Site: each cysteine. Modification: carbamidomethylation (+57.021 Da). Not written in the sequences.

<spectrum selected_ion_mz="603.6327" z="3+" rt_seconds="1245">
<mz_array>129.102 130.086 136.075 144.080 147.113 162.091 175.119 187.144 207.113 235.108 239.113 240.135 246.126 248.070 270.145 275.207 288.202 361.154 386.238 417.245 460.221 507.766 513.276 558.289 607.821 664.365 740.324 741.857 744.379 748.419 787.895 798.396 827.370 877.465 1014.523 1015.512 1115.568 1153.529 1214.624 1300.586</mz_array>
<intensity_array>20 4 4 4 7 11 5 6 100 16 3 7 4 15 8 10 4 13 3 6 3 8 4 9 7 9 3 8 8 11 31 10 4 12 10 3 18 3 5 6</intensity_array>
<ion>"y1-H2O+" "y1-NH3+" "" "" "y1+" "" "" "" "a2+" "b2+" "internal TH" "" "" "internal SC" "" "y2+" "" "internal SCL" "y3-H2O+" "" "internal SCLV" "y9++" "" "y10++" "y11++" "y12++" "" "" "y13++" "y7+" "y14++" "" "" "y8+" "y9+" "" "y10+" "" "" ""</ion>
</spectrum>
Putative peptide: SFSCLVTHEGSTVEKK
Certainty: high, 99%
Elemental formula: C77H125N21O27S; Monoisotopic mass: 1807.8774 Da; Precursor error: -0.7 ppm; Cleavages seen: 10 of 15; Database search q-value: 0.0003; Observed mass: 1807.876 Da

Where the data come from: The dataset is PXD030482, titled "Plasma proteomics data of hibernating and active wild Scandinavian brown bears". The sample was taken from Ursus arctos arctos. Sample conditions: material: blood plasma (EDTA); extract: 50K MWCO filter permeate. The sample was digested using trypsin. MS/MS on Q Exactive HF, fragmentation by HCD.